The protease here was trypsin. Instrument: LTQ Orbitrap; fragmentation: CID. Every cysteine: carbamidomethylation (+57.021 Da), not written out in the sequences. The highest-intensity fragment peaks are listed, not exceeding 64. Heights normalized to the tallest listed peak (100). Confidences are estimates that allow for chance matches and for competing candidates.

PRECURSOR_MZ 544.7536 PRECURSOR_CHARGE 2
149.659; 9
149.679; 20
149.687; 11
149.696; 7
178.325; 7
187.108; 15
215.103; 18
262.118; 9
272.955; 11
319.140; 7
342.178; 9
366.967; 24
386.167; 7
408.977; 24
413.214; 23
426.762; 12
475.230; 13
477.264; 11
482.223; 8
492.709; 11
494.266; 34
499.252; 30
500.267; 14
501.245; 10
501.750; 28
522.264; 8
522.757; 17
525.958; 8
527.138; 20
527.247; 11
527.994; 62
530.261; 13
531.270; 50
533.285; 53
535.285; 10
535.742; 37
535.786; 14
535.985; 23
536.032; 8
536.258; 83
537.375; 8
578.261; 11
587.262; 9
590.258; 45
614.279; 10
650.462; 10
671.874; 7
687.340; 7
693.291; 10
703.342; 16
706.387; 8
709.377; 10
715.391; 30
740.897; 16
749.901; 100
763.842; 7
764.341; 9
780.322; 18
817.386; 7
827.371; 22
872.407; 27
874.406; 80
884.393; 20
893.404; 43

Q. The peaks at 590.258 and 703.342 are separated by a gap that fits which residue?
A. The match is leucine or isoleucine (L/I): gap 113.084, residue mass 113.084.

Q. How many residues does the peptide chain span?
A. 10 residues in total.

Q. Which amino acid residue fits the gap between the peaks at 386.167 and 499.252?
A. With a residue mass of 113.084, leucine or isoleucine (L/I) matches the gap of 113.085.

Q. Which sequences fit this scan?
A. {"DVGNIDGVYH": "99%"}

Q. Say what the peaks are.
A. 187.108 is a2, 215.103 is b2, 319.140 is y2, 386.167 is b4, 475.230 is y4, 482.223 is b5-NH3, 499.252 is b5, 590.258 is y5, 614.279 is b6, 703.342 is y6, 817.386 is y7, 874.406 is y8

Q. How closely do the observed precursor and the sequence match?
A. The error is -0.7 ppm, given a calculated m/z of 544.7540.

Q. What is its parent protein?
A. Enoyl-[acyl-carrier-protein] reductase [NADPH] (A0A0J9X1X7), residues 100 to 109; the same sequence is also encoded elsewhere (other genes: 4).